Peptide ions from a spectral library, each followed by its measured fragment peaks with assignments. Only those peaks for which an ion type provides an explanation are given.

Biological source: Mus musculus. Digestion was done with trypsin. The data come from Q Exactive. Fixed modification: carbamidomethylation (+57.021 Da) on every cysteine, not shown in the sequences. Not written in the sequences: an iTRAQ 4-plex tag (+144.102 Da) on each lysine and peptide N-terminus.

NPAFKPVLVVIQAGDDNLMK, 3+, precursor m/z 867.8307
101.0710	8	Imm-Q
120.0810	37	Imm-F
145.1080	51	tag ion
231.1580	8	a1+
259.1520	43	b1+
291.2150	100	y1+
310.2120	5	int(PVL)
422.2550	35	y2+
423.7560	19	b5++
427.2400	8	b3+
521.8190	38	b7++
535.3400	9	y3+
578.3610	42	b8++
588.3630	21	int(PAFK)
627.8940	34	b9++
649.3830	22	y4+
677.4310	9	b10++
764.4100	14	y5+
784.4820	10	int(PAFKPV)
846.5090	19	b5+
936.4560	19	y7+
1007.4950	19	y8+
1042.6300	7	b7+
1118.5330	10	y9-NH3+
1135.5520	6	y9+
1248.6400	10	y10+
How sure: 99%

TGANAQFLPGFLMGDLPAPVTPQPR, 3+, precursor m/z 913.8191
101.0710	3	Imm-Q
112.0870	3	Imm-R-NH3
120.0810	31	Imm-F
141.1020	5	int(PA-CO)
145.1090	6	tag ion
155.0820	16	int(PG)
169.0970	9	int(PA)
169.1330	13	int(PV-CO)
175.1190	11	y1+
197.1280	8	int(PV)
198.1240	3	int(PQ-CO)
201.1230	3	int(VT)
211.1440	5	int(LP)
217.1370	4	int(LM-CO)
226.1190	13	int(PQ)
245.1320	3	int(LM)
246.1580	3	b1+
255.1450	18	y2-NH3+
261.1600	3	int(FL)
266.1500	4	int(PAP)
272.1710	10	y2+
280.1660	3	int(PVT-H2O)
298.1760	9	int(PVT)
302.1500	25	int(PGF)
304.0960	8	int(MGD)
323.1710	3	int(PQP)
374.2150	8	b3+
397.7290	5	y7++
415.2330	9	int(FLPG)
417.1800	3	int(LMGD)
480.2570	6	y4-NH3+
488.2590	19	b4+
497.2830	27	y4+
531.2970	5	a5+
546.2750	6	int(PGFLM)
559.2950	30	b5+
581.3070	4	y5-NH3+
598.3280	24	y5+
659.3590	8	a6+
687.3540	59	b6+
697.3990	6	y6+
794.4500	26	y7+
806.4280	15	a7+
817.3960	5	b7-NH3+
834.4230	70	b7+
865.4850	5	y8+
930.4780	3	b8-NH3+
945.5130	4	y9-NH3+
946.5130	5	y9-NH3+ isotope
947.5070	47	b8+
962.5410	100	y9+
1075.6281	11	y10+
1101.5840	9	b10+
1190.6429	5	y11+
1247.6720	8	y12+
1378.7090	4	y13+
How sure: 99%